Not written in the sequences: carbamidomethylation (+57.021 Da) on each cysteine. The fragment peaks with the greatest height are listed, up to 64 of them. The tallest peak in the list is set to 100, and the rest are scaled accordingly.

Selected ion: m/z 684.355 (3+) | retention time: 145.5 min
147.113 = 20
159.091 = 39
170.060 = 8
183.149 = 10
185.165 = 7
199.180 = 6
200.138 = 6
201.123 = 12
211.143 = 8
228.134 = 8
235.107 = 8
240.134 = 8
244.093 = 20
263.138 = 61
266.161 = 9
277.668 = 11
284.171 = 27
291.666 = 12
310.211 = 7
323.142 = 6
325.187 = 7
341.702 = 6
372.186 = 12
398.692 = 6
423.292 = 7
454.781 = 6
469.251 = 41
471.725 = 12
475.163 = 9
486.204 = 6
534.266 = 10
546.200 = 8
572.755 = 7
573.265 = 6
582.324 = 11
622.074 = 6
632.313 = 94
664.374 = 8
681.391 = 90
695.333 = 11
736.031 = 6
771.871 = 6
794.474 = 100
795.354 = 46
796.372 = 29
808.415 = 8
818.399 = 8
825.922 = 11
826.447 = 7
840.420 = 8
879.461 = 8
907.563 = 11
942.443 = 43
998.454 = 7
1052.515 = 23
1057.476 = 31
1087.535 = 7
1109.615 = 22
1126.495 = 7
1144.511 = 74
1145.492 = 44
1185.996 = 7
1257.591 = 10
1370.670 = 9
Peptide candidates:
- KENPIVLLSDFYYGQHK - 0.75
- KENPIVLLSN[Deamidated]FYYGQHK - 0.10
Identified fragments (first sequence): y1 147.113, PI-CO internal 183.149, LS internal 201.123, PI internal 211.143, b2-H2O 240.134, EN internal 244.093, y2-H2O 266.161, y2 284.171, b5(2+) 291.666, PIV internal 310.211, NPI internal 325.187, b3 372.186, y4 469.251, y7(2+) 471.725, y9(2+) 572.755, b5 582.324, y5 632.313, b6 681.391, b7 794.474, b8 907.563, y7 942.443, y8 1057.476, b10 1109.615, y9-H2O 1126.495, y9 1144.511, y10 1257.591, y11 1370.670

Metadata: Source species: Homo sapiens. Sample details: strain: K562; treatment: none (nuclear proteome); extract: nuclear extract, FASP digest; method: label-free, SAX fractionation; fraction: SAX pH 4. Fragment ions were generated by HCD.